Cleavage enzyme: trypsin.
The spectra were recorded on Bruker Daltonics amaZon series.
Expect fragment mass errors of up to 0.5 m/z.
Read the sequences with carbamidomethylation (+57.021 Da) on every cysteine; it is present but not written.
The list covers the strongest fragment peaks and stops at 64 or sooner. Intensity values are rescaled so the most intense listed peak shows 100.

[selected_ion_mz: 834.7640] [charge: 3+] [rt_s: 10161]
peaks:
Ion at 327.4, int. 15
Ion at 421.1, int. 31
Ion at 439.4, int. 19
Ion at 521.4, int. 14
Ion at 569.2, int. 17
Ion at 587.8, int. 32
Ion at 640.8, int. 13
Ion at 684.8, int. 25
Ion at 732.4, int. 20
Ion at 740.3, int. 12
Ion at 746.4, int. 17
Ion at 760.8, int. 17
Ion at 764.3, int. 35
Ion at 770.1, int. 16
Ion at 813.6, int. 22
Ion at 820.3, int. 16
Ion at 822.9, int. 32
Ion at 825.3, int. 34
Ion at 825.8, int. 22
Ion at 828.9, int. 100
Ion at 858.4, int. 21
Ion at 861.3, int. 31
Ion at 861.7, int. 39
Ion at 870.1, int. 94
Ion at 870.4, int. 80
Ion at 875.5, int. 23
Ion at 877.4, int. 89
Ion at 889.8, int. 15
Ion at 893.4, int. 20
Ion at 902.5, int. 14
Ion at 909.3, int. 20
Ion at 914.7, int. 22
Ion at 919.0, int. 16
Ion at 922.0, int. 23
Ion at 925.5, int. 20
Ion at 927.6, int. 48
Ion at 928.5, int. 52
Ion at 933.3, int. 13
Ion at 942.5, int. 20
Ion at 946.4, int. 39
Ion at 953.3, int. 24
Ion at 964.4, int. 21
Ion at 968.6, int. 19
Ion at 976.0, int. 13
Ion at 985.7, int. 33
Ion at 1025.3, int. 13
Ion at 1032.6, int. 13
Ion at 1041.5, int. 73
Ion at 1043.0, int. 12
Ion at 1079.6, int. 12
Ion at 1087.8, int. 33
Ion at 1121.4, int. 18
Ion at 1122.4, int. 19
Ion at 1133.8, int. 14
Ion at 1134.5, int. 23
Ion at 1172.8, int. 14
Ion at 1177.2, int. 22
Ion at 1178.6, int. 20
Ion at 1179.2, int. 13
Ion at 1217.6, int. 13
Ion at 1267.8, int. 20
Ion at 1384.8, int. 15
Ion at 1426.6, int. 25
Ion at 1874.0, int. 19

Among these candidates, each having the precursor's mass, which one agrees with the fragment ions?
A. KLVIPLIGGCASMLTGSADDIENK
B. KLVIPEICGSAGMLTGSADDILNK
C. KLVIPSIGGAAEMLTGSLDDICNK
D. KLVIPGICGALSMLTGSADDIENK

It is C, KLVIPSIGGAAEMLTGSLDDICNK. Matching b and y ions: 5 for A, 9 for B, 18 for C and 5 for D.

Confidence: confident
Assigned peaks: y(3) = 421.1 | y(7)++ = 439.4 | b(12)++ = 569.2 | b(15)-H2O++ = 732.4 | y(6)-H2O = 746.4 | y(6) = 764.3 | b(16)++ = 770.1 | b(17)++ = 813.6 | parent-H2O+++ = 828.9 | b(18)-H2O++ = 861.3 | b(18)++ = 870.1 | y(7) = 877.4 | b(19)-NH3++ or b(19)-H2O++ = 919.0 | b(19)++ = 927.6 | y(18)++ = 933.3 | y(8)-H2O = 946.4 | y(8) = 964.4 | y(20)++ = 1025.3 | b(21)-H2O++ = 1032.6 | b(21)++ = 1041.5 | b(22)++ = 1121.4 | y(10) = 1122.4 | b(23)++ or y(23)-H2O++ = 1178.6 | y(11)-H2O = 1217.6 | b(13) = 1267.8